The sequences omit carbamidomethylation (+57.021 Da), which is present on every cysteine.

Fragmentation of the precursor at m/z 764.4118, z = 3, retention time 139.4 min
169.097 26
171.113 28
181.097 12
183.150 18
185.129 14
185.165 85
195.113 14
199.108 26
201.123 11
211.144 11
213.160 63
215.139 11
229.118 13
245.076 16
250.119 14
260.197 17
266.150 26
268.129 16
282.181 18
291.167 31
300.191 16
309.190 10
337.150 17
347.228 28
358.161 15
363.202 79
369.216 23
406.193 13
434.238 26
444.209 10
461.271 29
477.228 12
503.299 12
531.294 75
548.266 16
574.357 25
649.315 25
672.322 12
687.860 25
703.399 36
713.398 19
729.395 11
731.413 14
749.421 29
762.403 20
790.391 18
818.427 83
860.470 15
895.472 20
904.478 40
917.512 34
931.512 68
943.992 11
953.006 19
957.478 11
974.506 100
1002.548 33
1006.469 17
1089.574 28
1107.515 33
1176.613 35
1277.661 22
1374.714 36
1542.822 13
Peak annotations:
260.197,y2 +LK
347.228,y3 +S
461.271,y4 +N
574.357,y5 +L
703.399,y6 +E
818.427,y7 +D
931.512,y8 +I
1002.548,y9 +A
1089.574,y10 +S
1176.613,y11 +S
1277.661,y12 +T
1374.714,y13 +P
687.860,y13 2+
904.478,y18 2+
953.006,y19 2+ +P
213.160,b2 +VL
300.191,b3 +S
749.421,b8
917.512,b10 +PA
895.472,y18-H2O 2+
943.992,y19-H2O 2+
282.181,b3-H2O
369.216,b4-H2O
731.413,b8-H2O
185.165,a2
169.097,internal PA
171.113,internal PT-CO
181.097,internal PT-H2O
185.129,internal AI
195.113,internal PP
199.108,internal PT
201.123,internal LS
229.118,internal ID
245.076,internal DE
266.150,internal PPA
358.161,internal IDE
363.202,internal PPPA
434.238,internal PPAPA
444.209,internal ELNS
531.294,internal PPPAPA
Best hit: VLSSPPPAPAPTSSAIDELNSLK
Certainty: confident, 99%
PTMs: none; Elemental formula: C101H167N25O35; Bonds covered: 17 of 22; From protein: Mitochondrial import inner membrane translocase subunit TIM50 (scpl-4, Q22647); Location: 101-123; Neutral mass: 2290.214 Da

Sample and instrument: Species listed for the study: Caenorhabditis elegans and Homo sapiens. Proteins were digested with trypsin. Acquisition: HCD on Q Exactive HF.